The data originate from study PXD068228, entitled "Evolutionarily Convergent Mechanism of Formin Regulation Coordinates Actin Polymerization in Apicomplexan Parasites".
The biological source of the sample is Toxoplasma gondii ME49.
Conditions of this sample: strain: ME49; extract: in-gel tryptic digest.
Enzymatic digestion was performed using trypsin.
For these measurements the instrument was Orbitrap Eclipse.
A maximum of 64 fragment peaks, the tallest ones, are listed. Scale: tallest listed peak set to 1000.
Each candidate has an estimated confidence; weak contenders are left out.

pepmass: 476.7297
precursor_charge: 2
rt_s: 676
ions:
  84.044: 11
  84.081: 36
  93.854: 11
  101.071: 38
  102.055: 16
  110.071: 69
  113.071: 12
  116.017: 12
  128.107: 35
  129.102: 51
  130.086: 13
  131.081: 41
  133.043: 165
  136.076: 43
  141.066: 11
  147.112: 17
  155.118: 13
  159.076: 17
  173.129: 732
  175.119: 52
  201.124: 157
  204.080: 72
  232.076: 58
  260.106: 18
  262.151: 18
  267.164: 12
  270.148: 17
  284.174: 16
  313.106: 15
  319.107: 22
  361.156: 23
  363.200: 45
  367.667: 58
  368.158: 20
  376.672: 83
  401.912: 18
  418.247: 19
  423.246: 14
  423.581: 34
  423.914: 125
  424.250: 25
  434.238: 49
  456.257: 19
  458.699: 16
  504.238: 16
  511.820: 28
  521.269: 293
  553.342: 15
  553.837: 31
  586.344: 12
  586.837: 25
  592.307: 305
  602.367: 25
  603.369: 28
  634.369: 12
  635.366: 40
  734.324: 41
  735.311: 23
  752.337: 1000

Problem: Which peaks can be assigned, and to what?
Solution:
y1	175.119
y2	262.151
y3	363.200
y4	434.238
y5	521.269
y6	592.307
y7	752.337
y7(2+)	376.672
b2	201.124
b3	361.156
y5-NH3	504.238
y7-H2O	734.324
y7-NH3	735.311
y7-H2O(2+)	367.667
y7-NH3(2+)	368.158
a2	173.129
internal AS-CO	131.081
internal AS-H2O	141.066
internal AS	159.076
internal C[Carbamidomethyl]A-CO	204.080
internal C[Carbamidomethyl]A	232.076
internal VC[Carbamidomethyl]	260.106
internal C[Carbamidomethyl]AS	319.107
Imm-C(cam)	133.043

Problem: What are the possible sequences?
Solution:
1. TVC[Carbamidomethyl]ASATSR (confidence 99%)

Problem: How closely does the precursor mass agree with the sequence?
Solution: The mass error is +0.5 ppm, as the calculated m/z is 476.7295.